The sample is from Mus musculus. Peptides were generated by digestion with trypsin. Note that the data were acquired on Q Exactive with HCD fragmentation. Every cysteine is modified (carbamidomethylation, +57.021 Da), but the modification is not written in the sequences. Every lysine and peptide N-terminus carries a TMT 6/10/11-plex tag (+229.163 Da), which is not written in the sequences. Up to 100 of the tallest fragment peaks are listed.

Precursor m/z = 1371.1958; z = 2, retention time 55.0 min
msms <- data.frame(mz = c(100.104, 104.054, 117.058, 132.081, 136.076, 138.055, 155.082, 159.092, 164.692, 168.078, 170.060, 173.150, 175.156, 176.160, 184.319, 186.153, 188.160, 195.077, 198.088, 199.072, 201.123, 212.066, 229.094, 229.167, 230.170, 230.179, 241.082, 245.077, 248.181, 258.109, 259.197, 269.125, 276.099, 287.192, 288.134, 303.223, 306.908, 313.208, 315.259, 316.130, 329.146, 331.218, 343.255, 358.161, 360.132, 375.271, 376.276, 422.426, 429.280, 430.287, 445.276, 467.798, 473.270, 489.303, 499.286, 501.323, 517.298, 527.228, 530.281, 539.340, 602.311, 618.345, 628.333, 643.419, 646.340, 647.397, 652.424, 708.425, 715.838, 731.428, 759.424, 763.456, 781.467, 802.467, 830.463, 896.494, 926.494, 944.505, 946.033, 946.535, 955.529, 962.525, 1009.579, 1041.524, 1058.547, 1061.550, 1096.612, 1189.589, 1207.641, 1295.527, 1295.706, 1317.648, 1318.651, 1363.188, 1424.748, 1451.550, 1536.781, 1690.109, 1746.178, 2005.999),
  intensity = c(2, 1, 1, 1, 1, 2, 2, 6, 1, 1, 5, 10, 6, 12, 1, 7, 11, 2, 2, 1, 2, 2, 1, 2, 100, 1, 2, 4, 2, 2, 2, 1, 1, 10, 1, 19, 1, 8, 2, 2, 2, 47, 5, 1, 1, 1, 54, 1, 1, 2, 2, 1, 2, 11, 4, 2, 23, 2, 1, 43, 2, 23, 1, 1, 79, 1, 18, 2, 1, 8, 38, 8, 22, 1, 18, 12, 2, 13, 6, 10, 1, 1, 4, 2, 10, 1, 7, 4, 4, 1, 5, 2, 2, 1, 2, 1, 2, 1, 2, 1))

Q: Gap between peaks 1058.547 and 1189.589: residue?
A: Taking the difference yields 131.042, in agreement with methionine (M), residue mass 131.040.

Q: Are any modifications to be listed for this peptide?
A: No, none.

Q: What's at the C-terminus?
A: K = lysine.

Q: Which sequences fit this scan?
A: TWELANNMQEAQSIDEIYK
Confidence in the match: near certain

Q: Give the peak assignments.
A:
* 230.170 = whole tag
* 646.340 = b3
* 376.276 = y1
* 331.218 = b1
* 539.340 = y2
* 759.424 = b4
* 618.345 = a3
* 517.298 = b2
* 781.467 = y4
* 303.223 = a1
* 830.463 = b5
* 652.424 = y3
* 944.505 = b6
* 896.494 = y5
* 489.303 = a2
* 1058.547 = b7
* 731.428 = a4
* 763.456 = y4-H2O
* 1096.612 = y7
* 159.092 = imm(W)
* 1295.706 = y9
* 245.077 = internal DE
* 1189.589 = b8
* 1009.579 = y6
* 1207.641 = y8-NH3
* 499.286 = b2-H2O
* 201.123 = internal SI
* 1318.651 = b9 isotope
* 1317.648 = b9
* 316.130 = internal WE
* 329.146 = internal QEA
* 1424.748 = y10
* 1041.524 = b7-NH3
* 258.109 = internal QE
* 926.494 = b6-H2O
* 288.134 = internal WE-CO
* 229.094 = internal NN
* 628.333 = b3-H2O
* 104.054 = imm(M)
* 802.467 = a5
* 136.076 = imm(Y)
* 358.161 = internal IDE
* 360.132 = internal NNM

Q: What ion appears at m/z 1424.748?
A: m/z 1424.748 is identified as y10, representing the last 10 residues (EAQSIDEIYK), charge 1+.

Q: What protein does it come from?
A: COP9 signalosome complex subunit 5 (Cops5, O35864), residues 12 to 30.

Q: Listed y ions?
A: y1, y2, y3, y4, y5, y6, y7, y9 and y10.